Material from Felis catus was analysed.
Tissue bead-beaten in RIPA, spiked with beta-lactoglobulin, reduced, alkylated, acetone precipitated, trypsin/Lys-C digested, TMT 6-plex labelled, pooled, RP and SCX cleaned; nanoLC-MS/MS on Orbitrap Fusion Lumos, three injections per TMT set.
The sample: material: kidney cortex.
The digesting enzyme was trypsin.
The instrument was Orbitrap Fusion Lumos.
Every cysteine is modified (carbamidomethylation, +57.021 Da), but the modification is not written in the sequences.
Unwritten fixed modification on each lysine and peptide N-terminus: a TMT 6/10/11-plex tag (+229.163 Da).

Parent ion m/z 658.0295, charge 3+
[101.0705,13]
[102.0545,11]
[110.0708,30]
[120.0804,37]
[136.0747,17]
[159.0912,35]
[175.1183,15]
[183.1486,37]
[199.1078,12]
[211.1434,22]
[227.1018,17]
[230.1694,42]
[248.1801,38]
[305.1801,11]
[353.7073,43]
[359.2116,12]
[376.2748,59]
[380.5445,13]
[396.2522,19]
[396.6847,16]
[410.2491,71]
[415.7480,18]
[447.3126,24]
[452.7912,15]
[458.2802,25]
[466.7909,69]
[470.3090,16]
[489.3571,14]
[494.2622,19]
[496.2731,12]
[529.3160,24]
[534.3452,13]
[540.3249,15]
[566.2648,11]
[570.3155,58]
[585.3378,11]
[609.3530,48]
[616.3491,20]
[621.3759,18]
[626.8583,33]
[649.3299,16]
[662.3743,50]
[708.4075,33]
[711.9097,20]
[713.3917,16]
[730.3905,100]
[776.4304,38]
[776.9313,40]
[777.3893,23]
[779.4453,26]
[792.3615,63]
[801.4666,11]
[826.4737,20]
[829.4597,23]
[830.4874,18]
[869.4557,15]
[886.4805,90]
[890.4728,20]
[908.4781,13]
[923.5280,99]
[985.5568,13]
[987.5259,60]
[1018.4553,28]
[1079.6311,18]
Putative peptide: EVASNVGVPLQDLM[+15.9949]VR
Confidence in the match: high, 99%
Modifications: oxidation on M14; Elemental formula: C82[13C]4H147N22[15N]O27S; Calculated monoisotopic mass: 1971.0662 Da; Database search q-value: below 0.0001; Protein match: Aspartyl aminopeptidase (DNPEP, A0ABI7XXC0); Residues: 411-426; Protein's organism: Felis catus
Identified fragments:
m/z 730.3905: b5
m/z 923.5280: y8-CH4SO
m/z 886.4805: b7
m/z 987.5259: y8
m/z 230.1694: cleaved tag
m/z 458.2802: b2
m/z 529.3160: b3
m/z 829.4597: b6
m/z 777.3893: y6
m/z 826.4737: y7-CH4SO
m/z 890.4728: y7
m/z 616.3491: b4
m/z 494.2622: y8++
m/z 713.3917: y6-CH4SO
m/z 649.3299: y5
m/z 470.3090: y4-CH4SO
m/z 869.4557: b7-NH3
m/z 175.1183: y1
m/z 985.5568: b8
m/z 101.0705: imm Q
m/z 359.2116: b1
m/z 585.3378: y5-CH4SO
m/z 102.0545: imm E
m/z 801.4666: a6